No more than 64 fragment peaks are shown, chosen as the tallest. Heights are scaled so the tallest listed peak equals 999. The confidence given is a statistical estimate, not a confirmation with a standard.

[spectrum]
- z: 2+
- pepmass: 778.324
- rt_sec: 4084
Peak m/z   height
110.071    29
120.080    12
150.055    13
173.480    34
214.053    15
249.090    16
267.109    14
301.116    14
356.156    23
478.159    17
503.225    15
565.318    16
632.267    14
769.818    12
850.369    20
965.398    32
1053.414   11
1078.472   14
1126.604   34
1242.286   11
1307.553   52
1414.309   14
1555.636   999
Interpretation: TM(ox)NDIDAFEFHEA (very high)
Formula: C67H94N16O25S
Calculated mass: 1554.6297 Da
Backbone bonds with an ion: 7 of 12
From protein: Trifunctional enzyme subunit beta, mitochondrial (HADHB, P55084)
Taxon: Homo sapiens
Measured neutral mass: 1554.633 Da
Ion assignments:
y3 356.156
y4 503.225
y5 632.267
y7 850.369
y8 965.398
y9 1078.472
y11 1307.553
b2 249.090
b4 478.159
b9 1053.414
prec 1555.636
immonium H 110.071
immonium F 120.080

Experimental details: Source species: Homo sapiens. Experimental condition: run type: fraction series; strain: SK-N-MC expressing HLA-A*02:01; material: cells; health: Ewing sarcoma; treatment: untreated; extract: HLA class I peptides (bb7.2 immunoprecipitation); fraction: 4. No protease digestion was performed before the peptides were measured. Instrument = Orbitrap Fusion.